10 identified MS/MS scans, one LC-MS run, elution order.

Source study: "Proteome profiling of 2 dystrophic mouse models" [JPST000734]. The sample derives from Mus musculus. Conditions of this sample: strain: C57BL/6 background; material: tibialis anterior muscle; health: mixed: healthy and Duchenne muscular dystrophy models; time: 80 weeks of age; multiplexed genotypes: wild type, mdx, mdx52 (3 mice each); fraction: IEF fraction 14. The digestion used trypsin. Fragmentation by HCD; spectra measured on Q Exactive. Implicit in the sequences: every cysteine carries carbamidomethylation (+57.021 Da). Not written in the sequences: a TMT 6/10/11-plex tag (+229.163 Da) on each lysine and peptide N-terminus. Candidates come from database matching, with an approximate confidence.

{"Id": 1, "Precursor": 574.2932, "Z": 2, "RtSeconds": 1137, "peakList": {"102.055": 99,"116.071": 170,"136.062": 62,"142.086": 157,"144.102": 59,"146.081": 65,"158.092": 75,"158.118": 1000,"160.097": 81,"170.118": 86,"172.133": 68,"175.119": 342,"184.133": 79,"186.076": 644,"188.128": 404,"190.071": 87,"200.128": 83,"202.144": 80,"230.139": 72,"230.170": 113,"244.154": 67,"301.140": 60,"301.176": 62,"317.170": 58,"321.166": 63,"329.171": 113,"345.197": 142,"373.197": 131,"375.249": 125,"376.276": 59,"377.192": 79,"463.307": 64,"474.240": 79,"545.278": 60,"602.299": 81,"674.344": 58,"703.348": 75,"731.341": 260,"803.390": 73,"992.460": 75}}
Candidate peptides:
* DEAGEIER 99%
Formula: C44[13C]4H79N12[15N]O19; Theoretical neutral mass: 1146.5720 Da; Source protein: Synemin (Synm, Q70IV5)
Annotation:
102.055	E immonium
158.092	y1-NH3
175.119	y1
230.170	whole tag
345.197	b1
474.240	b2
545.278	b3
602.299	b4
674.344	y6
703.348	a5
731.341	b5
803.390	y7

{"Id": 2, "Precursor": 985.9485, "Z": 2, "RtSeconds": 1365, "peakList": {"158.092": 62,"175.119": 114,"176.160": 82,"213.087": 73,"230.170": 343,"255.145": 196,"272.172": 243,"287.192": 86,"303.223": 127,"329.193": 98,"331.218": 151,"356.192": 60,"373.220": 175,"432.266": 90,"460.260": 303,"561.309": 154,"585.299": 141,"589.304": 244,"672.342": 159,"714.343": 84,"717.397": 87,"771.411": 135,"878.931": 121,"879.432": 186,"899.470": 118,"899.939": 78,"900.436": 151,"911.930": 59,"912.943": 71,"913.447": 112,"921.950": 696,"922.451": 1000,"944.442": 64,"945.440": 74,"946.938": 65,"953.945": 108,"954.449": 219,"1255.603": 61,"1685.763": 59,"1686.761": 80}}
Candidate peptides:
* TEEM(+15.99)VQTEEM(+15.99)ETPR 90%
Formula: C76[13C]4H132N19[15N]O33S2; Theoretical neutral mass: 1969.8812 Da; Source protein: BAG family molecular chaperone regulator 1 (Bag1, Q60739)
Annotation:
158.092	y1-NH3
175.119	y1
230.170	whole tag
255.145	y2-NH3
272.172	y2
303.223	a1
331.218	b1
356.192	y3-NH3
373.220	y3
432.266	a2
460.260	b2
561.309	a3
585.299	y5-CH4SO
589.304	b3
672.342	b4-CH4SO
714.343	y6-CH4SO
771.411	b5-CH4SO
899.470	b6-CH4SO
953.945	p-CH4SO^2+
954.449	p-CH4SO^2+ M+1

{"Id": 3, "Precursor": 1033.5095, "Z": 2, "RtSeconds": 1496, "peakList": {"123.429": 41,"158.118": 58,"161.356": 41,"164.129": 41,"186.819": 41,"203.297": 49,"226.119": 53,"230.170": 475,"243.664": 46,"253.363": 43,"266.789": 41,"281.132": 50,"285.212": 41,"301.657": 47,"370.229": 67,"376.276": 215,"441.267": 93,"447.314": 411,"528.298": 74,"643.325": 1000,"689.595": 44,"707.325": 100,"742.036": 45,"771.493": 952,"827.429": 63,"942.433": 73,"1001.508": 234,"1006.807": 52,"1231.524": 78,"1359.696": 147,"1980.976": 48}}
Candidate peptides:
* M(+15.99)GASDPSDSSDPQVAK 90%
Formula: C79[13C]8H142N20[15N]2O33S; Theoretical neutral mass: 2065.0039 Da; Source protein: Titin (Ttn, A2ASS6)
Annotation:
230.170	whole tag
370.229	b2-CH4SO
376.276	y1
441.267	b3-CH4SO
447.314	y2
528.298	b4-CH4SO
643.325	b5-CH4SO
707.325	b5
771.493	y5
942.433	b8-CH4SO
1001.508	p-CH4SO^2+
1231.524	b11-CH4SO
1359.696	y11

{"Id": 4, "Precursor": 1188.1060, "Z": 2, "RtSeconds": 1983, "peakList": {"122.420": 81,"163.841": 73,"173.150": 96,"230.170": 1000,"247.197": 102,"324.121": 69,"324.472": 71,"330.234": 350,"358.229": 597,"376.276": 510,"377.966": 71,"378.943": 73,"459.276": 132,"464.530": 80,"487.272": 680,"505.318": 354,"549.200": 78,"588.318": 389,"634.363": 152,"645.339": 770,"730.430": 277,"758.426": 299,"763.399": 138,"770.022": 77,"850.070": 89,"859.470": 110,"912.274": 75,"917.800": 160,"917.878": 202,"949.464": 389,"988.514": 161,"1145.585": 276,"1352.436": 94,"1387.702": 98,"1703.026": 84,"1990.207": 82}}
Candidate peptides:
* QETGITEGQGPVGEEEEK 99%
Formula: C94[13C]8H165N23[15N]2O39; Theoretical neutral mass: 2374.1906 Da; Source protein: Density-regulated protein (Denr, Q9CQJ6)
Annotation:
230.170	whole tag
330.234	a1
358.229	b1
376.276	y1
459.276	a2
487.272	b2
505.318	y2
588.318	b3
634.363	y3
645.339	b4
730.430	a5
758.426	b5
763.399	y4
859.470	b6
949.464	y6
988.514	b7
1145.585	y8
1387.702	y11

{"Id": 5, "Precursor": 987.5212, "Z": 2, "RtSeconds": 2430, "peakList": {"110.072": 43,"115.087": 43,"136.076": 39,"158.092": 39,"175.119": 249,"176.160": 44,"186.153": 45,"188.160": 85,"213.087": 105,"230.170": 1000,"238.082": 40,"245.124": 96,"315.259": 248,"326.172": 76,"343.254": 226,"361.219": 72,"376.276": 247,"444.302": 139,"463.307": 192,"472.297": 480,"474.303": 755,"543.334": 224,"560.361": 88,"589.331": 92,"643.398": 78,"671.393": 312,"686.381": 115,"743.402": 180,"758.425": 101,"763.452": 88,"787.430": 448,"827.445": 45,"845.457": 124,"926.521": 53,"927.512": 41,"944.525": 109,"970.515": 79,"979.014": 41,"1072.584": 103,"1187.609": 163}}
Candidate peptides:
* LEAQSSVQDTPDIVSR 99%
Formula: C80[13C]4H141N22[15N]O31; Theoretical neutral mass: 1973.0268 Da; Source protein: Phosphofurin acidic cluster sorting protein 2 (Pacs2, Q3V3Q7)
Annotation:
158.092	y1-NH3
175.119	y1
213.087	PD internal
230.170	whole tag
245.124	y2-NH3
315.259	a1
326.172	PDI internal
343.254	b1
361.219	y3
444.302	a2
472.297	b2
474.303	y4
543.334	b3
589.331	y5
643.398	a4
671.393	b4
686.381	y6
758.425	b5
787.430	y7
827.445	b6-H2O
845.457	b6
926.521	b7-H2O
944.525	b7
979.014	p-NH3^2+
1072.584	b8
1187.609	b9

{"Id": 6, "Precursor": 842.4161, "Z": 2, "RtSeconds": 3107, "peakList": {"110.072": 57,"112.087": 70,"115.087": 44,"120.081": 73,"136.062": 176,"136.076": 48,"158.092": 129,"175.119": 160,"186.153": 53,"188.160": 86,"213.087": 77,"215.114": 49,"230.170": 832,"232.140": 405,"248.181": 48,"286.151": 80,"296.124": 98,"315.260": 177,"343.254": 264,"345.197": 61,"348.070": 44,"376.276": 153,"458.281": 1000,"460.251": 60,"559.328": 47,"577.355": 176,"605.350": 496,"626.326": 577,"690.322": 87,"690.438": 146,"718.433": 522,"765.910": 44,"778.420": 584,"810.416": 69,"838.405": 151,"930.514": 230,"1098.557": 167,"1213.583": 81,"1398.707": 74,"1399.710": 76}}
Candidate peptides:
* LDFLPDM(+15.99)M(+15.99)VEGR 99%
Formula: C70[13C]4H119N16[15N]O23S2; Theoretical neutral mass: 1682.8211 Da; Source protein: CUGBP, Elav-like family member 2 (Celf2, A0AAA9WVX7)
Annotation:
112.087	R-NH3 immonium
120.081	F immonium
158.092	y1-NH3
175.119	y1
213.087	PD internal
215.114	y2-NH3
230.170	whole tag
232.140	y2
315.260	a1
343.254	b1
458.281	b2
460.251	y4
577.355	a3
605.350	b3
690.322	y6-CH4SO
690.438	a4
718.433	b4
810.416	p-CH4SO^2+
930.514	b6

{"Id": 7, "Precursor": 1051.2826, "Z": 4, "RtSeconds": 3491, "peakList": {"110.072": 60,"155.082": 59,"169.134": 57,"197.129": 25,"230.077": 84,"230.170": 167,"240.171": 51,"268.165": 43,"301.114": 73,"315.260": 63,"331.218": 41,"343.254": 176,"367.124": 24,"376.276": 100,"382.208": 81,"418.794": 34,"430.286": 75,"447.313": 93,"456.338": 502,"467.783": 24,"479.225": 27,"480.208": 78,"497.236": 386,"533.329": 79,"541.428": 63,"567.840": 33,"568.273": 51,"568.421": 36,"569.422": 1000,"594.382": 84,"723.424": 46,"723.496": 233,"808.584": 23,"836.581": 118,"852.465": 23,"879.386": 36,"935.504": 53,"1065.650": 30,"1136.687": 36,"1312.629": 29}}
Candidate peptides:
* ILIPGINDAVAPVTDEEHALYDHIDFDM(+15.99)EEFAK 90%
Formula: C184[13C]8H291N41[15N]2O60S; Theoretical neutral mass: 4201.0971 Da; Source protein: Cytosolic non-specific dipeptidase (Cndp2, Q9D1A2)
Annotation:
110.072	H immonium
155.082	PG internal
169.134	PV-CO internal
197.129	PV internal
230.077	ND internal
230.170	whole tag
268.165	IPG internal
301.114	NDA internal
315.260	a1
343.254	b1
376.276	y1
382.208	PGIN internal
430.286	y2-NH3
447.313	y2
456.338	b2
497.236	PGIND internal
541.428	a3
568.273	PGINDA internal
569.422	b3
594.382	y3
723.424	y4
723.496	b5
808.584	a6
836.581	b6
852.465	y5
935.504	y6-CH4SO
1065.650	b8
1136.687	b9
1312.629	y9-CH4SO

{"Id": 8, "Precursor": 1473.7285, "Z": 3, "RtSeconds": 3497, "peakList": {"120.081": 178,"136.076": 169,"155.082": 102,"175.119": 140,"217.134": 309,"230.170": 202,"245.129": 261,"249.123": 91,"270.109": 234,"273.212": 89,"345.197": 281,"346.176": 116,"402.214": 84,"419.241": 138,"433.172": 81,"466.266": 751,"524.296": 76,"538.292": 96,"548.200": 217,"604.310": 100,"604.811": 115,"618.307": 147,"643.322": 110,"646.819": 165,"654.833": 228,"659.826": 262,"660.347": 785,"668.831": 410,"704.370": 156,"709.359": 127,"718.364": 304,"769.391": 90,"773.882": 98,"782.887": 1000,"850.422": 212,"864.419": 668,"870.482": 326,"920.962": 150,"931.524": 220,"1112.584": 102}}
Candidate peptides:
* DNKDGSCTVEYIPFTPGDYDVNITFGGQPIPGSPFR 90%
Formula: C193[13C]8H298N46[15N]2O62S; Theoretical neutral mass: 4418.1571 Da; Source protein: Filamin-C (Flnc, Q8VHX6)
Annotation:
120.081	F immonium
136.076	Y immonium
155.082	PG internal
175.119	y1
230.170	whole tag
245.129	y4-NH3^2+
249.123	FT internal
270.109	PGD internal
345.197	b1
346.176	PFT internal
402.214	y3-NH3
419.241	y3
433.172	PGDY internal
466.266	b4^2+
538.292	b6^2+
548.200	PGDYD internal
618.307	b7^2+
643.322	y6-NH3
659.826	b8-H2O^2+
660.347	y6
668.831	b8^2+
709.359	b9-H2O^2+
718.364	b9^2+
773.882	b10-H2O^2+
782.887	b10^2+
864.419	b11^2+
870.482	y8
920.962	b12^2+
931.524	b4
1112.584	y11

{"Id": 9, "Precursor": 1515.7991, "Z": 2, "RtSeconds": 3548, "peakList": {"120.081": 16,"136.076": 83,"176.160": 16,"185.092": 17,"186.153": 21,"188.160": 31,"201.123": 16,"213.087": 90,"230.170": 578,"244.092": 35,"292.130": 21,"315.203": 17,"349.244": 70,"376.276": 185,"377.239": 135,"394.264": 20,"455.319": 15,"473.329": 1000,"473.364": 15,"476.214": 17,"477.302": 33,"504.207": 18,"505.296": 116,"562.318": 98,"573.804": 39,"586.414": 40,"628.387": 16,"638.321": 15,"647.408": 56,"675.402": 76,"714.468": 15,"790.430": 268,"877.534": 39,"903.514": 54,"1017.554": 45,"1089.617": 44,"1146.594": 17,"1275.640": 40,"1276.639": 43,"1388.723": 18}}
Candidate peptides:
* FQGLDLNEELYLGGYPDYGAIPK 99%
Formula: C136[13C]8H214N28[15N]2O41; Theoretical neutral mass: 3029.5792 Da; Source protein: Basement membrane-specific heparan sulfate proteoglycan core protein (Hspg2, Q05793)
Annotation:
120.081	F immonium
136.076	Y immonium
185.092	PD-CO internal
213.087	PD internal
230.170	whole tag
244.092	NE internal
292.130	YGA internal
349.244	a1
376.276	y1
377.239	b1
455.319	y2-H2O
473.329	y2
477.302	a2
504.207	PDYGA internal
505.296	b2
562.318	b3
586.414	y3
647.408	a4
675.402	b4
714.468	y5
790.430	b5
877.534	y6
903.514	b6
1017.554	b7
1089.617	y8
1146.594	b8
1275.640	b9
1276.639	b9 M+1
1388.723	b10

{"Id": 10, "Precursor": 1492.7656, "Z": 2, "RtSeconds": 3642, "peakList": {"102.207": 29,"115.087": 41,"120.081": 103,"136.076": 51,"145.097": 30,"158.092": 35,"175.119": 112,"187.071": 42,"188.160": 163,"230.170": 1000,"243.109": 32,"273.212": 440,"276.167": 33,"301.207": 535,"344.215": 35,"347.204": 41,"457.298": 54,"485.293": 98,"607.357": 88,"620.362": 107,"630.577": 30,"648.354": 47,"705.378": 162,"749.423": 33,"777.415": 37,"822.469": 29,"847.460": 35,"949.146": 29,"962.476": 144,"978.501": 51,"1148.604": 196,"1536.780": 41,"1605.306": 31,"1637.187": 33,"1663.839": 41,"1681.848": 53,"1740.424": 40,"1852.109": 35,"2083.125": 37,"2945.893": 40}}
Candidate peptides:
* APSYGAGELLDFSLADAVNQEFLATR 90%
Formula: C131[13C]4H207N32[15N]O43; Theoretical neutral mass: 2983.5130 Da; Source protein: Desmin (Des, P31001)
Annotation:
120.081	F immonium
136.076	Y immonium
158.092	y1-NH3
175.119	y1
187.071	GE internal
230.170	whole tag
243.109	NQ internal
273.212	a1
276.167	y2
301.207	b1
347.204	y3
457.298	a3
485.293	b3
607.357	y5
620.362	a4
648.354	b4
705.378	b5
962.476	b8
978.501	y8
1148.604	y10
1663.839	y15-H2O
1681.848	y15